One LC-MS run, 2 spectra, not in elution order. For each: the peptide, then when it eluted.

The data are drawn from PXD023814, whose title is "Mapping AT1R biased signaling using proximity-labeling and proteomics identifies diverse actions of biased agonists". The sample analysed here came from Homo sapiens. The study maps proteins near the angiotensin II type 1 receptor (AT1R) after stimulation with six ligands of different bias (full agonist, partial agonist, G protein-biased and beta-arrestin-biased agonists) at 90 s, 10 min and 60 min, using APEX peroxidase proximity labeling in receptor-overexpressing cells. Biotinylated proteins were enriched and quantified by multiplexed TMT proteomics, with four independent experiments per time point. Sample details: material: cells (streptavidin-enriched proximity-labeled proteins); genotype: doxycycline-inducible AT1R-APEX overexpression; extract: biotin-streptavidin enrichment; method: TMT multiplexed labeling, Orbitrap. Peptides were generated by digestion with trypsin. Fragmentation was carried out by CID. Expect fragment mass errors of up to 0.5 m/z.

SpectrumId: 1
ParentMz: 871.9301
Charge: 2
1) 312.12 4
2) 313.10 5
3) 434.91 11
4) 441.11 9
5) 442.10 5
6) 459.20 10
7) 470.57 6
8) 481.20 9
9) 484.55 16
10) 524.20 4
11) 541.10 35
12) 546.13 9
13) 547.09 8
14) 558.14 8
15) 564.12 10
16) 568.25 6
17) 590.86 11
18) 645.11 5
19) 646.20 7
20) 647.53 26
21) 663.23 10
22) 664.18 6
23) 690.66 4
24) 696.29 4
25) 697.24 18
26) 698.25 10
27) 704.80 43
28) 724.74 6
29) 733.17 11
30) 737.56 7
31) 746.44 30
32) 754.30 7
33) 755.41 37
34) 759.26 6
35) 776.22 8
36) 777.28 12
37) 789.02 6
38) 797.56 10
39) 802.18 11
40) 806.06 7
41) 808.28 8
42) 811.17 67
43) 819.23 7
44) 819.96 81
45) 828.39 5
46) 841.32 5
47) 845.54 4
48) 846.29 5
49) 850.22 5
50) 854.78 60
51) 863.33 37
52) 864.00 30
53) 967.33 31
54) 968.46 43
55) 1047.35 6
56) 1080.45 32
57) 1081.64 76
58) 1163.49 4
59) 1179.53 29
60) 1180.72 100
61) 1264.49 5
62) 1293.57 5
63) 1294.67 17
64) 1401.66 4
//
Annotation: 564.12 y5, 663.23 y6, 776.22 y7, 481.20 b2, 568.25 b3, 697.24 b4, 754.30 b5, 811.17 b6, 967.33 b8, 1080.45 b9, 1179.53 b10, 1293.57 b11, 647.53 b11^2, 704.80 b12^2, 546.13 y5-H2O, 645.11 y6-H2O, 646.20 y6-NH3, 759.26 y7-NH3, 850.22 b7-H2O, 698.25 b4+i
Plausible peptides:
1) (+229.16)-NHSEGGGVIVNNTES (confidence 0.99)
Eluted at 11.5 min

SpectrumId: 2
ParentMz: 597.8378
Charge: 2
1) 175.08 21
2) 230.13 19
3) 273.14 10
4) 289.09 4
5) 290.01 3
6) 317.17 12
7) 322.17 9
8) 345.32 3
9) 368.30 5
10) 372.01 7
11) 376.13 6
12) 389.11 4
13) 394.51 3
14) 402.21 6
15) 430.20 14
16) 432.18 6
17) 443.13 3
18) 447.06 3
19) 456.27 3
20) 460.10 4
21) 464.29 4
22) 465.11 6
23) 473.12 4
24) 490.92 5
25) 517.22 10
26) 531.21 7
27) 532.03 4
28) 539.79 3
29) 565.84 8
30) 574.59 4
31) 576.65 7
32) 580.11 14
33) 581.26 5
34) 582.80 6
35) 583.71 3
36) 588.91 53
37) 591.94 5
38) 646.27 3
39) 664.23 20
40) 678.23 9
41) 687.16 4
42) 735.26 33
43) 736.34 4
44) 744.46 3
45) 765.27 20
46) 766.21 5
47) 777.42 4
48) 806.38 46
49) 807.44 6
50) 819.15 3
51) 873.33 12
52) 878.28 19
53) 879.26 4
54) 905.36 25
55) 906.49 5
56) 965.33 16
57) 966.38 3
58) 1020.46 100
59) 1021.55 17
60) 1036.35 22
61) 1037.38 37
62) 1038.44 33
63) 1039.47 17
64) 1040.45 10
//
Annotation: 175.08 y1, 290.01 y2, 389.11 y3, 460.10 y4, 531.21 y5, 678.23 y6, 765.27 y7, 878.28 y8, 317.17 b1, 430.20 b2, 517.22 b3, 664.23 b4, 735.26 b5, 806.38 b6, 905.36 b7, 1020.46 b8, 372.01 y3-NH3, 443.13 y4-NH3, 646.27 b4-H2O, 289.09 a1, 402.21 a2, 588.91 p-H2O^2, 736.34 b5+i, 766.21 y7+i, 807.44 b6+i, 879.26 y8+i, 906.49 b7+i, 1021.55 b8+i
Plausible peptides:
1) (+229.16)-SLSFAAVDR (confidence 0.99)
Eluted at 35.9 min